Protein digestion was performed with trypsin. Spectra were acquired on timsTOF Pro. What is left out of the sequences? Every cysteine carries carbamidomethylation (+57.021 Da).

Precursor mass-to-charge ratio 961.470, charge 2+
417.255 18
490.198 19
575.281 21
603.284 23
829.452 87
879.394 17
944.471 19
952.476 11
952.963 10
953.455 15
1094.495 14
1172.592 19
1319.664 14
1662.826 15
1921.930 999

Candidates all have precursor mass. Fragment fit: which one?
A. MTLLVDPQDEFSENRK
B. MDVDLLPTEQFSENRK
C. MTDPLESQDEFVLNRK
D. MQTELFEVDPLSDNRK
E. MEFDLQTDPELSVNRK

Best fit: D
Totals of matched b and y ions: 1 for A, 1 for B, 1 for C, 9 for D and 1 for E.

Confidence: 0.99
Ions assigned: 417.26 is y3; 829.45 is y7; 944.47 is y8; 1172.59 is y10; 1319.66 is y11; 1662.83 is y14; 490.20 is b4; 603.28 is b5; 879.39 is b7; 952.48 is parent-H2O^2+; 952.96 is parent-NH3^2+; 1921.93 is parent